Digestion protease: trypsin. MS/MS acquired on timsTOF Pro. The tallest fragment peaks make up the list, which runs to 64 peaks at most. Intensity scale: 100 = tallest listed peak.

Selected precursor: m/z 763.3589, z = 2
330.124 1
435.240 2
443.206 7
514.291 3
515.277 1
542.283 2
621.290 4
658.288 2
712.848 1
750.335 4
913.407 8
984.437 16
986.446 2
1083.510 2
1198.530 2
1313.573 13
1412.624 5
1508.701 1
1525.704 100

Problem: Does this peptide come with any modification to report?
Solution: Yes. On the peptide: carbamidomethylation on C11.

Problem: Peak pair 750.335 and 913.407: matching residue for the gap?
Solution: Here the gap is 163.072, a match for tyrosine (Y) with its residue mass of 163.063.

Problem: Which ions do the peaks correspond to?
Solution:
435.24	y3 +C[+57.0215]KK
621.29	y5 +AD
750.34	y6 +E
913.41	y7 +Y
984.44	y8 +A
1083.51	y9 +V
1198.53	y10 +D
1313.57	y11 +D
1412.62	y12 +V
443.21	b4
542.28	b5 +V
1525.70	p

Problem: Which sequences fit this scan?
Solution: LVDDVAYEADC[+57.0215]KK - 99%

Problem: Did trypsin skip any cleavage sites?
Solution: 1, C-terminal to K12.